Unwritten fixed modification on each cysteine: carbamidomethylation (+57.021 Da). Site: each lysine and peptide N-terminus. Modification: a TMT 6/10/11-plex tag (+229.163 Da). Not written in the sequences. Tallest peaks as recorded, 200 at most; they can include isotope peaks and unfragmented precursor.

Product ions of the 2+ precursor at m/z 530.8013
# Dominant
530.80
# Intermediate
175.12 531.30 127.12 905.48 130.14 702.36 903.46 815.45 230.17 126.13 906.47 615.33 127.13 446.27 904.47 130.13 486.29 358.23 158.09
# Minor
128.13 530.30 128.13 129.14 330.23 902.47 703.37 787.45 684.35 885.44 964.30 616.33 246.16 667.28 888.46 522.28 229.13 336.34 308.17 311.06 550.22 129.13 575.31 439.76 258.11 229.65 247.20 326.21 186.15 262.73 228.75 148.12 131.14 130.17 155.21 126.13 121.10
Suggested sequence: QQESLAR
Chance of being right: 0.99
Intensity explained: 77% | Bonds covered: 6 of 6 | From protein: 2-oxoisovalerate dehydrogenase subunit alpha, mitochondrial (BCKDHA, P12694) | Protein positions: 423-429 | Organism: Homo sapiens | Precursor neutral mass: 1059.588 Da
Peak annotations:
126.13	reporter ion
126.13	reporter ion
127.12	reporter ion
127.13	reporter ion
128.13	reporter ion
128.13	reporter ion
129.13	reporter ion
129.14	reporter ion
130.13	reporter ion
130.14	reporter ion
131.14	reporter ion
158.09	y(1)-NH3
175.12	y(1)
229.13	y(2)-NH3
230.17	tag ion
246.16	y(2)
258.11	int(QE)
330.23	a(1)
358.23	b(1)
446.27	y(4)
486.29	b(2)
522.28	precursor-NH3^2+
530.80	precursor^2+
531.30	precursor^2+ M+1
575.31	y(5)
615.33	b(3)
616.33	b(3) M+1
684.35	b(4)-H2O
702.36	b(4)
703.37	b(4) M+1
787.45	a(5)
815.45	b(5)

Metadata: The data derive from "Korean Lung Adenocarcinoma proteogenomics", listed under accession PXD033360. The sample analysed here came from Homo sapiens. Sample conditions: material: lung tissue; clinical group: never-smoker lung adenocarcinoma without EGFR or ALK alteration; extract: tryptic peptides, high-pH reversed-phase fraction, global proteome; fraction: 12. Proteins were digested with trypsin. MS instrument: Q Exactive | fragmentation: HCD.